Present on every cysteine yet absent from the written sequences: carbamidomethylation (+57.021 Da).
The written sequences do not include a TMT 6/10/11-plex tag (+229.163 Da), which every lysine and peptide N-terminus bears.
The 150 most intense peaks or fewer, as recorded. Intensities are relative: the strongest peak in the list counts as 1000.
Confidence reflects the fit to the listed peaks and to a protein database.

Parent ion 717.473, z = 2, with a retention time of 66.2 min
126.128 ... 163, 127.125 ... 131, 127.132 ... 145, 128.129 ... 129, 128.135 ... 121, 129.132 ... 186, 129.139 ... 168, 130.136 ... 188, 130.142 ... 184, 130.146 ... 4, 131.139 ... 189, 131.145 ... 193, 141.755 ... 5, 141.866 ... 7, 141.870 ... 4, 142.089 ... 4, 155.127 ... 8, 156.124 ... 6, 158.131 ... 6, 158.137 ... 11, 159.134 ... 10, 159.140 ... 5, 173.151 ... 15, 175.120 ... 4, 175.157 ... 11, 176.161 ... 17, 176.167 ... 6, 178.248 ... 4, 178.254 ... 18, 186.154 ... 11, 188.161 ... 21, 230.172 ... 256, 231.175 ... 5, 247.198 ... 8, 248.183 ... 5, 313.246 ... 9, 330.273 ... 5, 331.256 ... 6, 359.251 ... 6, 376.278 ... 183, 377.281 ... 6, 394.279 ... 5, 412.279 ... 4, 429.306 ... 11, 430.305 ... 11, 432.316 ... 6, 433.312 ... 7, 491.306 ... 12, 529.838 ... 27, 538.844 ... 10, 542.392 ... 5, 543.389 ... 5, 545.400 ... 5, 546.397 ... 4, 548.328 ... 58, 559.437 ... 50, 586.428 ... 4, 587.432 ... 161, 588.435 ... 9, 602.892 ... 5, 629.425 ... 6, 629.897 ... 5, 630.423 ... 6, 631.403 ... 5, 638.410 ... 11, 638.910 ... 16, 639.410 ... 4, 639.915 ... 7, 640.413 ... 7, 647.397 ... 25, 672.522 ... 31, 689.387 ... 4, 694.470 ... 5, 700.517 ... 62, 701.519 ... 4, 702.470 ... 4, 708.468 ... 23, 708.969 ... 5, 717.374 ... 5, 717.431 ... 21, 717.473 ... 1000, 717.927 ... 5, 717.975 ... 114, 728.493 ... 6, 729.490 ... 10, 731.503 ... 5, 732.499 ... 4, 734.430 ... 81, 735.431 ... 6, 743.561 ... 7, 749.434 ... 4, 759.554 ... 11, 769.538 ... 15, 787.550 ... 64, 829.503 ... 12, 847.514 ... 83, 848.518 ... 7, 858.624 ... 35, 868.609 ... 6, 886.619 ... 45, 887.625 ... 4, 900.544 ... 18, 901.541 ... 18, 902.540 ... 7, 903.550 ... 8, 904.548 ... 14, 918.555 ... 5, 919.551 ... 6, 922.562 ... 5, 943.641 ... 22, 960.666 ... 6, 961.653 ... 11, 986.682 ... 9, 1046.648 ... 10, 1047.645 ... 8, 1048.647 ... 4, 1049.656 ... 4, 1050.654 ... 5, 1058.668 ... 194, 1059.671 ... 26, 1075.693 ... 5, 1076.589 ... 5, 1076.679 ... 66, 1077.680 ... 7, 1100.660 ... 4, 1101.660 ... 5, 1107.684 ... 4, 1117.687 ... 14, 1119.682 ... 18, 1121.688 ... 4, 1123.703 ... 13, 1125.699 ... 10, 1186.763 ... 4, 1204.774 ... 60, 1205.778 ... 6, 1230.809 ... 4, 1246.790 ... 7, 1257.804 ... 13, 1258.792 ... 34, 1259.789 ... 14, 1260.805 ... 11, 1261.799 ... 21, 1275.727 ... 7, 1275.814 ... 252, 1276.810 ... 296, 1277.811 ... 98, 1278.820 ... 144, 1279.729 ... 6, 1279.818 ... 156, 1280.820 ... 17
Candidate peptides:
1) KISVGDK | 0.99
Bond coverage: 6 of 6; Neutral mass: 1432.931 Da; Stretches of unproven order: none
Assigned peaks: reporter ion = 126.128, reporter ion = 127.125, reporter ion = 127.132, reporter ion = 128.129, reporter ion = 128.135, reporter ion = 129.132, reporter ion = 129.139, reporter ion = 130.136, reporter ion = 130.142, reporter ion = 130.146, reporter ion = 131.139, reporter ion = 131.145, intact tag = 230.172, intact tag 13C = 231.175, y1-NH3 = 359.251, y1 = 376.278, y1 13C = 377.281, y2 = 491.306, b6²⁺ = 529.838, y3 = 548.328, a1 = 559.437, b1 = 587.432, b1 13C = 588.435, y4 = 647.397, a2 = 672.522, b2 = 700.517, b2 13C = 701.519, prec-H2O²⁺ = 708.468, prec-H2O²⁺ 13C = 708.969, prec²⁺ = 717.473, prec²⁺ 13C = 717.975, y5 = 734.430, y5 13C = 735.431, a3 = 759.554, b3-H2O = 769.538, b3 = 787.550, y6-H2O = 829.503, y6 = 847.514, y6 13C = 848.518, a4 = 858.624, b4-H2O = 868.609, b4 = 886.619, b4 13C = 887.625, b5 = 943.641, b6 = 1058.668, b6 13C = 1059.671

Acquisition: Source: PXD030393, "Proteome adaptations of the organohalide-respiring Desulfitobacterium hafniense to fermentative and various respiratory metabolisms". Species sampled: Desulfitobacterium hafniense DCB-2. Conditions of this sample: strain: DCB-2; material: cells; extract: OFF-Gel peptide fraction; fraction: 11. Digest: trypsin. Acquisition: HCD on Orbitrap Fusion Lumos.